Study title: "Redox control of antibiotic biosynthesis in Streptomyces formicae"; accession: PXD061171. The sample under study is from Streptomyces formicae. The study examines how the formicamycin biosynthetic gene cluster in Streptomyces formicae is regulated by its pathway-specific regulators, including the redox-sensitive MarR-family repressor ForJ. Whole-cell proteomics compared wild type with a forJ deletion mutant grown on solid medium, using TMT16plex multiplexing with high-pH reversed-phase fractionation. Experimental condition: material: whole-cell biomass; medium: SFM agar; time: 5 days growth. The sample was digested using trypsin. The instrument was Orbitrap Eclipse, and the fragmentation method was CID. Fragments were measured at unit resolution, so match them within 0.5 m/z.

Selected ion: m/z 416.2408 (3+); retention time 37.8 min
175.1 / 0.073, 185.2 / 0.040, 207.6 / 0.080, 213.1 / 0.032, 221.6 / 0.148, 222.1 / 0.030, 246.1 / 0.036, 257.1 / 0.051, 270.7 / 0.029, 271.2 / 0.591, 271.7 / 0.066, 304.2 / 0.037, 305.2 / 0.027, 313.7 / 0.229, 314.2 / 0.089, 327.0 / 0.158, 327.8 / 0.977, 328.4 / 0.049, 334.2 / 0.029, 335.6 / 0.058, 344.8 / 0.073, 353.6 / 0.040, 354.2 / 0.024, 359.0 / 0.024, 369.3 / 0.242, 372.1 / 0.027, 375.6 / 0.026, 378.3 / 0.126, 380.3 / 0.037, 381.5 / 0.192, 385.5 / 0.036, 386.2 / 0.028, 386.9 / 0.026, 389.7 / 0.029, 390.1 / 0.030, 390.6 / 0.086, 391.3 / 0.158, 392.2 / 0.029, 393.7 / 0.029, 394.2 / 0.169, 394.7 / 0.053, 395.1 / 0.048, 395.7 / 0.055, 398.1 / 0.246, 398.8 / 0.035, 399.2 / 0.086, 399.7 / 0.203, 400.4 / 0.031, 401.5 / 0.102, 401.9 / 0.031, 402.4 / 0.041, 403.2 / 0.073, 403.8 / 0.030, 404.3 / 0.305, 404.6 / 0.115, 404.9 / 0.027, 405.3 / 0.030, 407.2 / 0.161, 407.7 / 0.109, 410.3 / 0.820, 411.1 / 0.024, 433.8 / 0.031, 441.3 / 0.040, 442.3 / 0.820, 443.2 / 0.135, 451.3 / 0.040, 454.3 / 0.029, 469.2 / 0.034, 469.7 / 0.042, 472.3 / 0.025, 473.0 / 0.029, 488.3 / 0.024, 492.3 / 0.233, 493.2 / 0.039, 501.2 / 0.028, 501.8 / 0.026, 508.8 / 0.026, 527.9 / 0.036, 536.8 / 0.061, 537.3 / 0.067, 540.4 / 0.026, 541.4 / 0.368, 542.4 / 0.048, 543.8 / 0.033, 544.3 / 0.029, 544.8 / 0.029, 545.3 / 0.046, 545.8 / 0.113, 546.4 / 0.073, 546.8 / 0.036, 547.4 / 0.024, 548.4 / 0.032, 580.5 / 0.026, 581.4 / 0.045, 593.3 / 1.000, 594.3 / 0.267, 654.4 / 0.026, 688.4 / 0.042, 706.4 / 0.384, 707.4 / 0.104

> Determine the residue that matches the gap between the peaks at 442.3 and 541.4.
Peak-to-peak difference 99.1; matches valine (V), residue mass 99.1.

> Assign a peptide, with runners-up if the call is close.
  (tmtpro)-HVLTTSER - 99%

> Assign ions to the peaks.
y1 +R at 175.1, y2 +E at 304.2, y3 +S at 391.3, y4 +T at 492.3, y5 +T at 593.3, y6 +L at 706.4, b1 +(tmtpro)-H at 442.3, b1^2 at 221.6, b2 +V at 541.4, b2^2 at 271.2, b3 +L at 654.4, b3^2 at 327.8, b4^2 +T at 378.3, y7-18^2 at 394.2, b4-18^2 at 369.3, parent-18^3 at 410.3, y3 M+1 at 392.2, b1 M+1 at 443.2, y4 M+1 at 493.2, b2 M+1 at 542.4, y5 M+1 at 594.3, y6 M+1 at 707.4

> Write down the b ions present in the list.
b1, b2, b3 and b4.

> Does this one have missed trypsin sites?
None present.

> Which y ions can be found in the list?
y1, y2, y3, y4, y5 and y6.